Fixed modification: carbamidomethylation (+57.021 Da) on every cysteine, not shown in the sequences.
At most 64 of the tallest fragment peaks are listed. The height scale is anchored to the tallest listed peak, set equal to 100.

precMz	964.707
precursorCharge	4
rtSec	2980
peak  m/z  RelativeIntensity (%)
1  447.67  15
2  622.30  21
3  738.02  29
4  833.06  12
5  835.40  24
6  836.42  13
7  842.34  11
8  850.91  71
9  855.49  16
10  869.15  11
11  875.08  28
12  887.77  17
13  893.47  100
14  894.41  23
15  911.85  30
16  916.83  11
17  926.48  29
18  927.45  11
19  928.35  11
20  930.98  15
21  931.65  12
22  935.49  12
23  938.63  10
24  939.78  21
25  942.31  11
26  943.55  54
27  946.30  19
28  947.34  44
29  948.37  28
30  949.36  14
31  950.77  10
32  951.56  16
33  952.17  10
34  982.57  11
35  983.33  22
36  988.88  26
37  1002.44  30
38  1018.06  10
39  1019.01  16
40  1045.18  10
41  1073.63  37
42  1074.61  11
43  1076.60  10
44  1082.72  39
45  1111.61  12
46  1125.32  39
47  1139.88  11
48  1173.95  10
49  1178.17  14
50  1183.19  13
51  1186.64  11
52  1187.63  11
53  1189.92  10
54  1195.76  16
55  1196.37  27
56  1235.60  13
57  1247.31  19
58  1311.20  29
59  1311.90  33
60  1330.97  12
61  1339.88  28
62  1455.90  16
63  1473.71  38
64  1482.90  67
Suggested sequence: no peptide assigned
Observed mass: 3854.799 Da

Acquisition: The biological material was derived from Mus musculus. Conditions of this sample: strain: C57BL/6J; material: soleus muscle; treatment: hypergravity. Digestion of the proteins employed trypsin. Note that the instrument was LTQ Orbitrap Elite. Low-resolution MS/MS; allow 0.5 m/z on fragment masses.